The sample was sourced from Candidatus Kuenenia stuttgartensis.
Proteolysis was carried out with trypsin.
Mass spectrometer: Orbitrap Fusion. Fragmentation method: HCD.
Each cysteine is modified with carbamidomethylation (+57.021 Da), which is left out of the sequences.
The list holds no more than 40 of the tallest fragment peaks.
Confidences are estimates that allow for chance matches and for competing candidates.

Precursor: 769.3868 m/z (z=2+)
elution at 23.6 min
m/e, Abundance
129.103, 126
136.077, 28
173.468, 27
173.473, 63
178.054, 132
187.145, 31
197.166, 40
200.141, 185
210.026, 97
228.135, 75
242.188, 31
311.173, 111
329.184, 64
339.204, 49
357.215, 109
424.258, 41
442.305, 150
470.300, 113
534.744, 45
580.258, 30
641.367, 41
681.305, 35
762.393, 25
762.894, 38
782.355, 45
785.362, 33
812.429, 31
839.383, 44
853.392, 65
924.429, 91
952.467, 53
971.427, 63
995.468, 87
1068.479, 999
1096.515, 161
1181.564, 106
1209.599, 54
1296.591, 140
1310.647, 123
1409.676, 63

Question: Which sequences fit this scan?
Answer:
1) KLDIPGENEFYGR (confident, 99%)

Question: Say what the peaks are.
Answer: 136.08 = immonium Y | 242.19 = b2 | 339.20 = b3-H2O | 357.22 = b3 | 442.31 = a4 | 470.30 = b4 | 534.74 = y9++ | 785.36 = y6 | 971.43 = y8 | 1068.48 = y9 | 1181.56 = y10 | 1296.59 = y11 | 1409.68 = y12

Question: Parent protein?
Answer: Thioredoxin reductase (trxB, Q1PXG5, Kuenenia stuttgartiensis), residues 117 to 129.

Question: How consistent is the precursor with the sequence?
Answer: The calculated m/z comes out at 769.3859, for an error of +1.2 ppm.

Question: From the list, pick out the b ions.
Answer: b2, b3 and b4.

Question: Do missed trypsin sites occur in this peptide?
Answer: Uncut after K1; total 1.